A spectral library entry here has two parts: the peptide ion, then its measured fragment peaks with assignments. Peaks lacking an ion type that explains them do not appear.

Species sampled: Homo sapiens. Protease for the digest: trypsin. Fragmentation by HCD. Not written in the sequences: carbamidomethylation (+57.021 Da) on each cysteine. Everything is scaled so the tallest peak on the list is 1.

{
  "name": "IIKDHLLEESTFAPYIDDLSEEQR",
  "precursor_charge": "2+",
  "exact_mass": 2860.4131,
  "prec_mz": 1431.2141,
  "mz": [175.119, 251.149, 253.093, 303.177, 366.176, 432.219, 452.284, 470.297, 479.261, 494.272, 561.265, 579.360, 607.355, 648.292, 692.444, 720.439, 761.377, 805.531, 833.521, 876.403, 962.564, 991.430, 1091.606, 1104.518, 1178.638, 1196.561, 1254.081, 1261.671, 1267.578, 1279.686, 1318.138, 1364.630, 1408.741, 1422.202, 1422.707, 1426.755, 1435.666, 1479.783, 1497.793, 1582.739, 1683.784, 1770.814, 1870.996, 1881.839, 1899.858, 2255.082],
  "intensity": [0.13, 0.05, 0.10, 0.23, 0.11, 0.13, 0.04, 0.10, 0.04, 0.09, 0.07, 0.15, 0.27, 0.15, 0.12, 0.35, 0.55, 0.06, 0.35, 0.44, 0.26, 0.22, 0.29, 0.10, 0.12, 0.16, 0.05, 0.06, 0.05, 0.10, 0.10, 1.00, 0.10, 0.24, 0.46, 0.26, 0.45, 0.07, 0.54, 0.18, 0.13, 0.25, 0.05, 0.04, 0.16, 0.09],
  "ann": ["y1", "int HL", "int DH", "y2", "int DHL", "y3", "b4-H2O", "b4", "int DHLL", "int IKDH", "y4", "a5", "b5", "y5", "a6", "b6", "y6", "a7", "b7", "y7", "b8", "y8", "b9", "y9", "b10", "y20²⁺", "y21²⁺", "b11-H2O", "y10", "b11", "y22²⁺", "y11", "b12-H2O", "parent-H2O²⁺", "parent-NH3²⁺", "b12", "y12", "b13-H2O", "b13", "y13", "y14", "y15", "b16", "y16-H2O", "y16", "y19"]
}
Confidence: 0.99

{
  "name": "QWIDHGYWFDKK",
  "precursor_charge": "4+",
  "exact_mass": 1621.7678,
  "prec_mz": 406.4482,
  "mz": [101.071, 110.071, 120.081, 129.102, 129.594, 130.086, 136.075, 138.107, 147.112, 159.091, 195.087, 225.099, 244.129, 253.093, 257.197, 275.207, 297.135, 298.118, 310.113, 331.653, 360.164, 390.233, 399.187, 401.944, 402.196, 436.884, 441.696, 473.174, 525.244, 534.730, 537.300, 540.763, 598.282, 723.379],
  "intensity": [0.15, 0.48, 1.00, 0.78, 0.24, 0.23, 0.60, 0.13, 0.41, 0.83, 0.04, 0.10, 0.08, 0.21, 0.05, 0.40, 0.07, 0.09, 0.08, 0.10, 0.11, 0.26, 0.05, 0.16, 0.09, 0.04, 0.08, 0.04, 0.17, 0.04, 0.28, 0.11, 0.04, 0.11],
  "ann": ["a1", "immonium H", "immonium F", "y1-H2O", "y2-NH3²⁺", "y1-NH3", "immonium Y", "y2²⁺", "y1", "immonium W", "int HG", "int DH-CO", "int DK", "int DH", "y2-H2O", "y2", "b2-H2O", "b2-NH3", "int DHG", "b5-H2O²⁺", "b6-H2O²⁺", "y3", "y9³⁺", "parent-H2O⁴⁺", "parent-NH3⁴⁺", "y10³⁺", "b7-H2O²⁺", "int DHGY", "b4-H2O", "b8-H2O²⁺", "y4", "y8²⁺", "y9²⁺", "y5"]
}
Confidence: 0.99

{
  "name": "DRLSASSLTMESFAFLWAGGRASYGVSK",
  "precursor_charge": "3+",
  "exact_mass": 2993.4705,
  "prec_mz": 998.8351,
  "mz": [120.081, 129.103, 130.087, 136.076, 147.113, 159.092, 201.125, 216.135, 234.146, 390.236, 466.250, 553.302, 619.821, 630.801, 639.805, 640.327, 676.363, 704.336, 717.349, 739.851, 748.861, 749.885, 813.384, 822.394, 830.441, 902.458, 913.470, 924.481, 931.489, 960.499, 964.489, 971.976, 981.516, 992.838, 993.168, 1034.556, 1052.552, 1062.537, 1178.090, 1191.578, 1221.607, 1226.621, 1238.632, 1260.600, 1278.608, 1331.655, 1351.716, 1381.187, 1424.701, 1496.720, 1498.770, 1569.813, 1643.781, 1756.861],
  "intensity": [0.83, 0.47, 0.16, 0.32, 0.32, 0.34, 0.15, 0.13, 0.93, 0.28, 0.12, 0.14, 0.41, 0.29, 0.20, 0.19, 0.23, 0.26, 0.13, 0.22, 0.43, 0.21, 0.15, 0.15, 0.28, 0.12, 0.15, 0.19, 0.37, 0.63, 0.14, 0.13, 0.86, 0.32, 0.67, 0.12, 0.93, 0.18, 0.12, 0.25, 0.24, 0.11, 1.00, 0.23, 0.24, 0.32, 0.39, 0.56, 0.23, 0.31, 0.34, 0.14, 0.21, 0.22],
  "ann": ["immonium F", "y1-H2O", "y1-NH3", "immonium Y", "y1", "immonium W", "int LS", "y2-H2O", "y2", "y4", "b9²⁺", "y5", "y12²⁺", "b12-H2O²⁺", "b12²⁺", "y6", "y13²⁺", "b13-H2O²⁺", "b7", "b14-H2O²⁺", "b14²⁺", "y14²⁺", "b15-H2O²⁺", "b15²⁺", "b8", "y17²⁺", "b9-H2O", "y9", "b9", "y27³⁺", "y10-NH3", "b17²⁺", "y10", "parent-H2O³⁺", "parent-NH3³⁺", "y11-H2O", "y11", "b10", "b22²⁺", "b11", "b23²⁺", "y23²⁺", "y12", "b12-H2O", "b12", "b25²⁺", "y13", "b26²⁺", "b27²⁺", "b14", "y14", "y15", "b15", "b16"]
}
Confidence: 0.99